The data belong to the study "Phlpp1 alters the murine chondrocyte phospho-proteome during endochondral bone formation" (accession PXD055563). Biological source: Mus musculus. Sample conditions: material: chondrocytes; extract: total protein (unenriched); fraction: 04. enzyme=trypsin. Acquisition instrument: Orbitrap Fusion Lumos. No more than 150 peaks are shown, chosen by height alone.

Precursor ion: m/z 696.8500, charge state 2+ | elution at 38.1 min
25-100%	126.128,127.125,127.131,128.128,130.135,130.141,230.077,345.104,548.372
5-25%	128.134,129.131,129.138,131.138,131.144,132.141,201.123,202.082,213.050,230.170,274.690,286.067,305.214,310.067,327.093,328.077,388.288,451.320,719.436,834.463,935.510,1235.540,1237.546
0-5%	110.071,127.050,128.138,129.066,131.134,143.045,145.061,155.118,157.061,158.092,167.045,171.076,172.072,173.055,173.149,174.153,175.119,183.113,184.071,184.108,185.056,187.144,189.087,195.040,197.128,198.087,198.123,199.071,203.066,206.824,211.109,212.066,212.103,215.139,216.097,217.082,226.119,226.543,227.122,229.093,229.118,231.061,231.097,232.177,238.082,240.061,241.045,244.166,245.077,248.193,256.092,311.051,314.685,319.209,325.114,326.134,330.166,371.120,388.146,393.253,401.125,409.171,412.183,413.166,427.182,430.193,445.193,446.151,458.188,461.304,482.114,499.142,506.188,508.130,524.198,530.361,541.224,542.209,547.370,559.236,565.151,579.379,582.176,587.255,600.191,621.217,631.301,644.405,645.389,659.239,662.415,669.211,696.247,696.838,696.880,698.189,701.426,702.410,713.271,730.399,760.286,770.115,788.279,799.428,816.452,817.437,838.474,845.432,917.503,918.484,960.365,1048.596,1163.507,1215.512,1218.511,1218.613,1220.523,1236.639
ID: NDDITDGNPK[TMTpro]
ID confidence: 99%
Modified residues: a TMTpro tag on K10
Molecular formula: C51[13C]7H94N14[15N]2O23
Precursor mass error: +0.1 ppm
Explained intensity: 81%
Measured neutral mass: 1391.685 Da
Residues whose order the peaks leave open: N1-D2
Assignments: reporter ion (126.128), reporter ion (127.125), reporter ion (127.131), reporter ion (128.128), reporter ion (128.134), reporter ion (128.138), reporter ion (129.131), reporter ion (129.138), reporter ion (130.135), reporter ion (130.141), reporter ion (131.134), reporter ion (131.138), reporter ion (131.144), reporter ion (132.141), int(DG-CO) (145.061), int(GN) (172.072), int(DG) (173.055), int(NP-CO) (184.108), int(IT-CO) (187.144), int(TD-CO) (189.087), int(IT-H2O) (197.128), int(TD-H2O) (199.071), int(DI-CO) (201.123), a2 (202.082), int(DD-CO) (203.066), b2-H2O (212.066), int(NP) (212.103), b2-NH3 (213.050), int(IT) (215.139), int(TD) (217.082), int(DI) (229.118), b2 (230.077), int(DD) (231.061), cleaved tag (305.214), b3-H2O (327.093), b3-NH3 (328.077), int(DIT) (330.166), b3 (345.104), int(TDGN) (388.146), a4 (430.193), int(DDIT) (445.193), y1 (451.320), b4 (458.188), y2-H2O (530.361), b5-H2O (541.224), b5-NH3 (542.209), y2 (548.372), b5 (559.236), y3-H2O (644.405), y3-NH3 (645.389), y3 (662.415), y4-H2O (701.426), y4-NH3 (702.410), b7-H2O (713.271), y4 (719.436), y5-H2O (816.452), y5-NH3 (817.437), y5 (834.463), y6-H2O (917.503), y6-NH3 (918.484), y6 (935.510), y7 (1048.596)